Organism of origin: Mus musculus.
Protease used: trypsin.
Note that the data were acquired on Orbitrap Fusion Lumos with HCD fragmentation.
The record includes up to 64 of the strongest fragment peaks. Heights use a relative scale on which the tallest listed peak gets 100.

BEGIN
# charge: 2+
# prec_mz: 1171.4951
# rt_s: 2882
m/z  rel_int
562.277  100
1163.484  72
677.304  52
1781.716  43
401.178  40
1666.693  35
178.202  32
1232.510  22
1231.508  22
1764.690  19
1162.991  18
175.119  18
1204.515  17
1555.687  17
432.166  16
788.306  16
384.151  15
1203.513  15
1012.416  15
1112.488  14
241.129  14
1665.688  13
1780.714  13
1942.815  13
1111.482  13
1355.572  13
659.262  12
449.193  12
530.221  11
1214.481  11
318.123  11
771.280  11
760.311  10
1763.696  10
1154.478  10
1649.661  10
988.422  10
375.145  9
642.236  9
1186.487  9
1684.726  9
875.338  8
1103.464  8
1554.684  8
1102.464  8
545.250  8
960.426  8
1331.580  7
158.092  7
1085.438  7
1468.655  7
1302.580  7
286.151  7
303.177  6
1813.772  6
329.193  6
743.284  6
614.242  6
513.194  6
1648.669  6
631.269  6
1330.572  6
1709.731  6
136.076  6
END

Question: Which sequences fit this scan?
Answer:
1) REDEEESLNEVGYDDIGGC(+57.02)R | firm, 99%

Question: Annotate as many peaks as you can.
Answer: 136.076: Y immonium, 158.092: y1-NH3, 175.119: y1, 286.151: b2, 318.123: y2-NH3, 375.145: y3-NH3, 384.151: b3-NH3, 401.178: b3, 432.166: y4-NH3, 449.193: y4, 513.194: b4-NH3, 530.221: b4, 545.250: y5-NH3, 562.277: y5, 631.269: a5, 642.236: b5-NH3, 659.262: b5, 677.304: y6, 760.311: a6, 771.280: b6-NH3, 788.306: b6, 875.338: b7, 960.426: a8, 988.422: b8, 1012.416: y9, 1085.438: b9-NH3, 1102.464: b9, 1103.464: b9 isotope, 1111.482: y10, 1112.488: y10 isotope, 1162.991: precursor-NH3++, 1203.513: a10, 1204.515: a10 isotope, 1214.481: b10-NH3, 1231.508: b10, 1232.510: b10 isotope, 1302.580: a11, 1330.572: b11, 1331.580: b11 isotope, 1554.684: y14, 1648.669: b14-NH3, 1649.661: b14-NH3 isotope, 1665.688: b14, 1666.693: y15-NH3, 1763.696: b15-NH3, 1764.690: b15-NH3 isotope, 1780.714: b15

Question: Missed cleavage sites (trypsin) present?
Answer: 1 found, after R1.

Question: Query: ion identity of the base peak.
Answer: m/z 562.277 is identified as y5, representing the last 5 residues (IGGCR), charge 1+.

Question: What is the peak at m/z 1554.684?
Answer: You are looking at y14 at m/z 1554.684, which corresponds to the last 14 residues (SLNEVGYDDIGGCR), charge 1+.

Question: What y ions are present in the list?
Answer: y1, y4, y5, y6, y9, y10 and y14.